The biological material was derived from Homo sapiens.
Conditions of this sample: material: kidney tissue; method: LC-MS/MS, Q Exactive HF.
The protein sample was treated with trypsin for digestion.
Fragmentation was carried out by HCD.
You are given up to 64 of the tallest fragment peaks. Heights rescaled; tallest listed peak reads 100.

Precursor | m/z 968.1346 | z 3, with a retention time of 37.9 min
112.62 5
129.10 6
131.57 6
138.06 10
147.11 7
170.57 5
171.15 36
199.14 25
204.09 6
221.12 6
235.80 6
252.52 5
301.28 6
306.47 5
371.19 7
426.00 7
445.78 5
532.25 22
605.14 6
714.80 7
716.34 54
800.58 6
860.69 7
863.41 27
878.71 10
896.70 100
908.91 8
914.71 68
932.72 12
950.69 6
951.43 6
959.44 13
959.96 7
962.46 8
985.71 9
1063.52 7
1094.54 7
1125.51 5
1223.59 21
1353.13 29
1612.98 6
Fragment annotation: 147.11 y1 | 532.25 y4 | 716.34 y6 | 863.41 y7 | 1063.52 y9 | 959.44 y18²⁺ | 199.14 b2 | 371.19 b4 | 129.10 y1-H2O | 171.15 a2
Sequences that fit:
1. VVGDSPSQSKPGKEEGEGATVFPSPC(+57.02)QK, probability 0.90
Mods: carbamidomethylation on C26 | Chemical formula: C123H196N34O45S | Monoisotopic mass: 2901.3815 Da | Mass error: +0.2 ppm | Share of listed intensity explained: 34% | Source protein: Dendrin (DDN, O94850) | Protein positions: 485-512 | Organism: Homo sapiens